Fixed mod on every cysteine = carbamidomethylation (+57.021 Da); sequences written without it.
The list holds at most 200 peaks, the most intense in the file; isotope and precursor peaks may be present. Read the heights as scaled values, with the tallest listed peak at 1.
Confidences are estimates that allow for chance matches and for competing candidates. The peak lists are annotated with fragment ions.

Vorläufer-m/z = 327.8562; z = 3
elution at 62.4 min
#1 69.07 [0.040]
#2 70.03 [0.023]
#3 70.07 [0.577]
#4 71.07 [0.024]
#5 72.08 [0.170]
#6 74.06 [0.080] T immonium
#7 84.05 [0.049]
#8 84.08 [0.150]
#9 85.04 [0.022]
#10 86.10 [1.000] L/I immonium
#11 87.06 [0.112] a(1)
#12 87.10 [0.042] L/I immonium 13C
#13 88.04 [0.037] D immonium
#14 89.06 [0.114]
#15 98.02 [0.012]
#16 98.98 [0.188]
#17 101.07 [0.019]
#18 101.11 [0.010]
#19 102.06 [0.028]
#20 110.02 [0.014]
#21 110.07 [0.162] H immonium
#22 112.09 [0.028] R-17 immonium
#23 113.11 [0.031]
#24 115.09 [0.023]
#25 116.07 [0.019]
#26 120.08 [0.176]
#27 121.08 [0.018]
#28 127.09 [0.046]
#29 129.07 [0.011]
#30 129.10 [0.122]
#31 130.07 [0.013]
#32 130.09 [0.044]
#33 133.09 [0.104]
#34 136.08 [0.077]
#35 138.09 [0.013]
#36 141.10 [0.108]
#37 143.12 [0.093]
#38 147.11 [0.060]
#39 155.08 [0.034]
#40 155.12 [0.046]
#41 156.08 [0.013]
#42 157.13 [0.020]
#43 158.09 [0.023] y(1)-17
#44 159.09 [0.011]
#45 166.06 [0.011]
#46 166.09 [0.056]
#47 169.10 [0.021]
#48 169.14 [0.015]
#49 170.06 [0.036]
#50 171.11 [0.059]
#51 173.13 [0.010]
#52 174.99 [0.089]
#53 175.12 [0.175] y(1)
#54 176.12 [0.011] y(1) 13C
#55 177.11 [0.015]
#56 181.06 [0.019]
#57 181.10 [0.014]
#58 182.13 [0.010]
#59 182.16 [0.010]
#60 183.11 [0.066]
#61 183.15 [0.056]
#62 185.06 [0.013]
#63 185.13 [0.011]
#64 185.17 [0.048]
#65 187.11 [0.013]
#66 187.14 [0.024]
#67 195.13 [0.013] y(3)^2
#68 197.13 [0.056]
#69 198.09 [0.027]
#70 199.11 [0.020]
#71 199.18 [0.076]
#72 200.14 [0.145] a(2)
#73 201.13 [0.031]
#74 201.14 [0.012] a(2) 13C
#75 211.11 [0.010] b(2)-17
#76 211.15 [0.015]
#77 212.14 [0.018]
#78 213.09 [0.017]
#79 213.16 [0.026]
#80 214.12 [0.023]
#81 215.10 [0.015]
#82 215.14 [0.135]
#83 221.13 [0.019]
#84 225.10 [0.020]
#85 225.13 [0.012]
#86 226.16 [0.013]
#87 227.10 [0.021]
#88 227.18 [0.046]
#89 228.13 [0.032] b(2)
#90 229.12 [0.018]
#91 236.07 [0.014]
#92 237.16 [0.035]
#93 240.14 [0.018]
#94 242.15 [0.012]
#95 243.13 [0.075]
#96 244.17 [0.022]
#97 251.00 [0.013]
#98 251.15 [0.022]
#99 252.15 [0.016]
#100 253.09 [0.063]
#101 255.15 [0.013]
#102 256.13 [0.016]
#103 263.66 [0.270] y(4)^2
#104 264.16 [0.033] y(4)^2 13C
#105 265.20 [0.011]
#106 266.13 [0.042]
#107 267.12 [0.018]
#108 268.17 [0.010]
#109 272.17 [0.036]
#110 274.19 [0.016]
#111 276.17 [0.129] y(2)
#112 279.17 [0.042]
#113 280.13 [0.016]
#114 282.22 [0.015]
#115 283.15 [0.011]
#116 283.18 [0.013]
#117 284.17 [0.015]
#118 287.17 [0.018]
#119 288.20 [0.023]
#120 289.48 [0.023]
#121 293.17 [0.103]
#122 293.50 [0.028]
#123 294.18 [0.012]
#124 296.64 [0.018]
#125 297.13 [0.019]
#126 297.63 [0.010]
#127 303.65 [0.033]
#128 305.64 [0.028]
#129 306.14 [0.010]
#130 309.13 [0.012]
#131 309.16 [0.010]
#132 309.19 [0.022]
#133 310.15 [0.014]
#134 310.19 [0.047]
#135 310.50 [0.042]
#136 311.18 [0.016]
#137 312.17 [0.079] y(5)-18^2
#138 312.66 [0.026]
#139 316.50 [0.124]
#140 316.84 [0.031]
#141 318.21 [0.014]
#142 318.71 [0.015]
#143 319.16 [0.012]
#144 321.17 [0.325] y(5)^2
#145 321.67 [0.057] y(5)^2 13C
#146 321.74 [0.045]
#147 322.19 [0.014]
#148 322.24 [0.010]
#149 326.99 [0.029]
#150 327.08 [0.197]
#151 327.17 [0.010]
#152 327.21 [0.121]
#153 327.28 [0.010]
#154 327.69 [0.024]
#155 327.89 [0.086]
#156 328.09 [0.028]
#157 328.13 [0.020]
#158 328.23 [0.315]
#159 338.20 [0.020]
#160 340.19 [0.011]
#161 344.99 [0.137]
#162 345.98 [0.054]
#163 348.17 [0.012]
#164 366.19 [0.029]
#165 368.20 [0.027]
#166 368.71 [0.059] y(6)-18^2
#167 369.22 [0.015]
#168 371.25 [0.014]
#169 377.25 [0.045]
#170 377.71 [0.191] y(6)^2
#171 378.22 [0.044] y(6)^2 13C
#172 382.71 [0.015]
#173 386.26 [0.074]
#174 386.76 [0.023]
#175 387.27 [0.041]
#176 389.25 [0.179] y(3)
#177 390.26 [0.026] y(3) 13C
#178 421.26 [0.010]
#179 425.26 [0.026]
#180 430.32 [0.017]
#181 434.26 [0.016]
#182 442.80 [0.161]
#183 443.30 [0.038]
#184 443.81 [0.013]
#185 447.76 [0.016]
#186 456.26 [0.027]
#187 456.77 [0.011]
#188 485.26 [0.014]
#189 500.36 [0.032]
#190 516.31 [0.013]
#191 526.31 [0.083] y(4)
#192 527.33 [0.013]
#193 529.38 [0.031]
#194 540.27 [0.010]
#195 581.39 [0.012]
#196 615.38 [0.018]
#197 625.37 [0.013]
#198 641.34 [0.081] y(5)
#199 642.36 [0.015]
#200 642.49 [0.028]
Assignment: NLLDHLTR
Est. probability: 99%
Mods: none; Theoretical neutral mass: 980.5403 Da; Precursor error: +6.5 ppm; Order not fixed by the main ion series: N1-L2

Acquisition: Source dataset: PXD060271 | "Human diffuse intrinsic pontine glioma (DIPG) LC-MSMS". Sample origin: Homo sapiens. The proteins had been digested by trypsin. Peptides were fragmented with HCD and the spectra were recorded on Q Exactive HF.